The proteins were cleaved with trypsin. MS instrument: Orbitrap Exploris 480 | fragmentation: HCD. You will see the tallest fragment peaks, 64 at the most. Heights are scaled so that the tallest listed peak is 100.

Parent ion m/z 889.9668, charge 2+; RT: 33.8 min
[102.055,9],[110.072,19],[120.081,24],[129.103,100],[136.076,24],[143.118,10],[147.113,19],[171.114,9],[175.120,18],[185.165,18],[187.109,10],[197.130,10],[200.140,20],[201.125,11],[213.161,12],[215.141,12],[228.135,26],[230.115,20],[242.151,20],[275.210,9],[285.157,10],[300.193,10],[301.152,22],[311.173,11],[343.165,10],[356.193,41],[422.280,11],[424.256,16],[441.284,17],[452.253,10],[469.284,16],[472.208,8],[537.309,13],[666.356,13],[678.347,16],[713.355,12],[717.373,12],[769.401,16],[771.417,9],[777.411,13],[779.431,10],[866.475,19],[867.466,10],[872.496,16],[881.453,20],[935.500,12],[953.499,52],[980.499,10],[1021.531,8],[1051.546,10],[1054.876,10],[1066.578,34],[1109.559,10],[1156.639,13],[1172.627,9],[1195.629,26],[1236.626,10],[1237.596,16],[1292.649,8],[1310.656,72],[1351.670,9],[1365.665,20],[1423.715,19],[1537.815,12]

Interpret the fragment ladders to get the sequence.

Precursor neutral mass is 1777.919 Da (m/z 889.9668, charge state 2+).

y series, read from the C-terminus, beginning at water plus a proton (19.018):
y1 147.113: +128.095 = K
y2 275.210: +128.097 = K
y3 422.280: +147.070 = F
y4 537.309: +115.029 = D
y5 666.356: +129.047 = E
y6 779.431: +113.075 = L/I
y7 866.475: +87.044 = S
y8 953.499: +87.024 = S
y9 1066.578: +113.079 = L/I
y10 1195.629: +129.051 = E
y11 1310.656: +115.027 = D
MH+ - last y ion: 468.27 = a gap that this step does not resolve

Series: b; read from: N-terminus; start: a proton (1.007):
b 242.151: +241.144 = possibly L/I + Q (order not shown)
b 356.193: +114.042 = N
b 469.284: +113.091 = L/I
b 713.355: +244.071 = possibly D + E, or M(+15.99) + P (order not shown)

Putting the steps together: [241.144]NLDELSSLEDFKK. This is not a full sequence. Each L may be isoleucine.

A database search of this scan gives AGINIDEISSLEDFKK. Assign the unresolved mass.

241.144: AGI, 241.143 by calculation
Total: 1777.910 Da calculated, 1777.919 Da from the precursor.

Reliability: 0.99
Matched peaks: 147.113 is y1, 275.210 is y2, 422.280 is y3, 537.309 is y4, 666.356 is y5, 779.431 is y6, 866.475 is y7, 953.499 is y8, 1066.578 is y9, 1195.629 is y10, 1310.656 is y11, 1423.715 is y12, 1537.815 is y13, 769.401 is y13++, 242.151 is b3, 356.193 is b4, 469.284 is b5, 713.355 is b7, 129.103 is y1-H2O, 935.500 is y8-H2O, 1292.649 is y11-H2O, 452.253 is b5-NH3, 441.284 is a5, 881.453 is precursor-NH3++, 143.118 is int(GI-CO), 171.114 is int(GI), 200.140 is int(IN-CO), 201.125 is int(IS), 228.135 is int(IN), 285.157 is int(GIN), 343.165 is int(NID), 472.208 is int(NIDE), 102.055 is Imm-E, 120.081 is Imm-F